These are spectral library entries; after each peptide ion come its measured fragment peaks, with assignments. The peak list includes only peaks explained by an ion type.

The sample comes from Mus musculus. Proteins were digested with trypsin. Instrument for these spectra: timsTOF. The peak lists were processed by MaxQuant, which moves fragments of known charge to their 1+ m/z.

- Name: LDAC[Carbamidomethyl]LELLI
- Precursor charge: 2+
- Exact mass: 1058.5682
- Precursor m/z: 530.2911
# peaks
84.045 = 3 [imm. E-H2O]
86.097 = 100 [imm. L/I]
102.056 = 3 [imm. E]
132.102 = 21 [y1]
133.044 = 2 [imm. C(cam)]
201.124 = 3 [a2]
215.141 = 2 [int LE-CO]
227.176 = 2 [y2-H2O]
229.119 = 3 [b2]
232.075 = 2 [int AC[Carbamidomethyl]]
243.134 = 3 [int LE]
245.187 = 5 [y2]
274.121 = 5 [int C[Carbamidomethyl]L]
300.158 = 1 [b3]
347.104 = 2 [int DAC[Carbamidomethyl]]
356.218 = 2 [int LEL]
403.167 = 2 [int C[Carbamidomethyl]LE]
460.189 = 2 [b4]
474.202 = 1 [int AC[Carbamidomethyl]LE]
573.270 = 1 [b5]
702.316 = 5 [b6]
815.399 = 1 [b7]
Posterior probability: 99%